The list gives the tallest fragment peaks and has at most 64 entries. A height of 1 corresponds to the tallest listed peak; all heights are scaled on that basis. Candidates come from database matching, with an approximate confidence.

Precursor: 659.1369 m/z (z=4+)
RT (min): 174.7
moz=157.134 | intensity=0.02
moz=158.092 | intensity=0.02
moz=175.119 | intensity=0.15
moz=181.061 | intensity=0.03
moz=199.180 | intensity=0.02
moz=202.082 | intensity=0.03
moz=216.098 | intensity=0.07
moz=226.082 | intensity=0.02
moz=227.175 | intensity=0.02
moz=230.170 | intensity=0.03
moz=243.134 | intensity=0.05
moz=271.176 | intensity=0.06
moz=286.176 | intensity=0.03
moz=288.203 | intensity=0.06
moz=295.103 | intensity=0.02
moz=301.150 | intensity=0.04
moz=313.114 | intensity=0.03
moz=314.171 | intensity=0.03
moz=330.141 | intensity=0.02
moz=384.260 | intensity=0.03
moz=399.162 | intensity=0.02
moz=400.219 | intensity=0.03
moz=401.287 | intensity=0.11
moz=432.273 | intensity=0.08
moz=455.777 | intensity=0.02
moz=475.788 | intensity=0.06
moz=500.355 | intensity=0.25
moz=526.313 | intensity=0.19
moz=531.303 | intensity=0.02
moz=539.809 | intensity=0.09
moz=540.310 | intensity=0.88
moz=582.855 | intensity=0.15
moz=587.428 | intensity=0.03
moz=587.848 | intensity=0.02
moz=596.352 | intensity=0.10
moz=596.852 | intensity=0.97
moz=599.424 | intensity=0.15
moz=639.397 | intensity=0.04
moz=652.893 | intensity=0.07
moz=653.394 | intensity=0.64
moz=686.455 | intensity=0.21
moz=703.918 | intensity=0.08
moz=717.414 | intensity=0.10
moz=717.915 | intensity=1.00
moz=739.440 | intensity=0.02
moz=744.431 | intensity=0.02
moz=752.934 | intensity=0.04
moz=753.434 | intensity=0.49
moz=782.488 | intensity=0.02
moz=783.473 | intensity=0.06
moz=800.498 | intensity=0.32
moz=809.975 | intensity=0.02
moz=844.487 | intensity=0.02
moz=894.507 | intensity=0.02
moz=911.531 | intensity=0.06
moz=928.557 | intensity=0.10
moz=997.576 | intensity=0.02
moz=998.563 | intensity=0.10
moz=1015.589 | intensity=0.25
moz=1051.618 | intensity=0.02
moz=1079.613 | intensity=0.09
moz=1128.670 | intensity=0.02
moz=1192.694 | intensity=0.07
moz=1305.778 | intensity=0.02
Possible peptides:
* (tmt)-K(tmt)FESEILEAISQNSVVIIR (confidence 99%)
Mods: a TMT 6/10/11-plex tag on the N-terminus and a TMT 6/10/11-plex tag on K1
Calculated mass: 2632.5205 Da
Precursor error: -0.8 ppm
Bond coverage: 17 of 18
Protein: ATP-dependent RNA helicase A (DHX9, Q08211)
Protein positions: 392-410
Residues whose order the peaks leave open: F2-E3
Assigned peaks:
158.092  y1-NH3+
175.119  y1+
199.180  internal IL-CO
202.082  internal NS
216.098  internal SQ
227.175  internal IL
230.170  tag ion
243.134  internal EI
271.176  y2-NH3+
286.176  internal SVV
288.203  y2+
301.150  internal NSV
314.171  internal LEA
330.141  internal SQN
384.260  y3-NH3+
400.219  internal AISQ
401.287  y3+
432.273  b3++
455.777  y8-H2O++
475.788  b4++
500.355  y4+
531.303  b5-H2O++
540.310  b5++
587.428  b1+
587.848  b6-H2O++
596.852  b6++
599.424  y5+
653.394  b7++
686.455  y6+
717.915  b8++
744.431  b9-H2O++
753.434  b9++
782.488  y7-H2O+
783.473  y7-NH3+
800.498  y7+
809.975  b10++
844.487  b11-H2O++
911.531  y8-NH3+
928.557  y8+
997.576  y9-H2O+
998.563  y9-NH3+
1015.589  y9+
1051.618  a5+
1079.613  b5+
1128.670  y10+
1192.694  b6+
1305.778  b7+

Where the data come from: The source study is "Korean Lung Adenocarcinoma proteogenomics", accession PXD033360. This one is from Homo sapiens. Experimental condition: material: lung tissue; clinical group: never-smoker lung adenocarcinoma without EGFR or ALK alteration; extract: tryptic peptides, high-pH reversed-phase fraction, global proteome; fraction: 15. Digest: trypsin. Acquisition: HCD on Q Exactive.